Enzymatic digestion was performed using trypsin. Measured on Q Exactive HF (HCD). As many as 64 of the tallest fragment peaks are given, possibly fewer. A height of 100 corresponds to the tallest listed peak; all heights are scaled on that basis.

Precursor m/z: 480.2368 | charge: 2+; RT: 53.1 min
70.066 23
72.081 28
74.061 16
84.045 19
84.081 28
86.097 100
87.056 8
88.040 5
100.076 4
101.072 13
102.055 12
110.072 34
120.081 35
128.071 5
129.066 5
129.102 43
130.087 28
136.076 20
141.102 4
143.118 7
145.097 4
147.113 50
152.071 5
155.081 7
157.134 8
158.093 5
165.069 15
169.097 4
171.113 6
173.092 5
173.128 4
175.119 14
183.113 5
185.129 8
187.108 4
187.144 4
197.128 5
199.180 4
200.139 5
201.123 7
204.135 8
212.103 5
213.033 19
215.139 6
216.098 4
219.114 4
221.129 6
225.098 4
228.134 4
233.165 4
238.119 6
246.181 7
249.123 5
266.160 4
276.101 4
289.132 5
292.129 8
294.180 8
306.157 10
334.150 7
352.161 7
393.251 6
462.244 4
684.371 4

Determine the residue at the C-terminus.
Lysine [K].

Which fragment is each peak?
- 147.113: y1+ +K
- 246.181: y2+ +V
- 393.251: y3+ +F
- 684.371: y6+ +GYA
- 276.101: b2+ +M[Oxidation]Q
- 129.102: y1-H2O+
- 130.087: y1-NH3+
- 212.103: b2-CH4SO+
- 292.129: int. GYA
- 72.081: imm. V
- 84.045: imm. Q-NH3
- 84.081: imm. K-NH3
- 101.072: imm. Q
- 120.081: imm. F
- 136.076: imm. Y

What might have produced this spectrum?
M[Oxidation]QGYAFVK (prob. 0.95)

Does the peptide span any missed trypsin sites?
Zero.

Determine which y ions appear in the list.
y1, y2, y3 and y6.